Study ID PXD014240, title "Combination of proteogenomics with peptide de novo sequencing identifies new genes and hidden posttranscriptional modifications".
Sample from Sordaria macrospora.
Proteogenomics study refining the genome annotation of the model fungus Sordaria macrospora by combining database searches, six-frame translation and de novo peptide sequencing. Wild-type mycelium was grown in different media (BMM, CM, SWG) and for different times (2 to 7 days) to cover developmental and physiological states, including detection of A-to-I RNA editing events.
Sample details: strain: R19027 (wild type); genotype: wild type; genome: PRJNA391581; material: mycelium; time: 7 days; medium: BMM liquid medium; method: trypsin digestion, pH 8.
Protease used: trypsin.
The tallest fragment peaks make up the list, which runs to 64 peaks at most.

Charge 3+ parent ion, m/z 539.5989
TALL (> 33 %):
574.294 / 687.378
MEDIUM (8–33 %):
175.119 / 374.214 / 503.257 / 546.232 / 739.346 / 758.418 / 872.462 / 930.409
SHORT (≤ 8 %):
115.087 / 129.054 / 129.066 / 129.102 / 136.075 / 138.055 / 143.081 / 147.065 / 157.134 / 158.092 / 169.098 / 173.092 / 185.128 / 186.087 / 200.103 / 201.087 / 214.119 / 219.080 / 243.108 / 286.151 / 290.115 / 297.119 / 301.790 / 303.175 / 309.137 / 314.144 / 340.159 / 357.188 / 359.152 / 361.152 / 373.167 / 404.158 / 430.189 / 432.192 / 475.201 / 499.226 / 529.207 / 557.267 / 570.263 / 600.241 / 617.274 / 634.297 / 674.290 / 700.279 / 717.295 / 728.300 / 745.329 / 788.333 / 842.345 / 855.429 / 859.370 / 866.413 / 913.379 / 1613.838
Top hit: AAAM[Oxidation]ANAQNAIAEAQR
Conf.: 99%
Mods: oxidation on M4
Formula: C64H109N23O24S
Bond coverage: 14 of 15
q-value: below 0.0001
Source protein: Chromatin-remodeling ATPase INO80 (SMACR_05100, A0A8S8ZRN4)
Protein's organism: Sordaria macrospora
Order not shown by the fragments: none
Fragment annotation: 115.087 a2, 143.081 b2, 157.134 int(AI-CO), 158.092 y1-NH3, 173.092 int(AE-CO), 175.119 y1, 185.128 int(AI), 186.087 int(AN), 200.103 int(AQ), 201.087 int(AE), 214.119 b3, 219.080 int(AM[Oxidation]), 243.108 int(QN), 286.151 y2-NH3, 290.115 int(AAM[Oxidation]), 303.175 y2, 314.144 int(NAQ), 357.188 y3-NH3, 361.152 b4, 374.214 y3, 404.158 int(AM[Oxidation]AN), 432.192 b5, 503.257 y4, 529.207 b6-NH3, 546.232 b6, 557.267 y5-NH3, 574.294 y5, 600.241 b7-NH3, 617.274 b7, 687.378 y6, 728.300 b8-NH3, 745.329 b8, 758.418 y7, 842.345 b9-NH3, 855.429 y8-NH3, 859.370 b9, 866.413 b10-CH4SO, 872.462 y8, 913.379 b10-NH3, 930.409 b10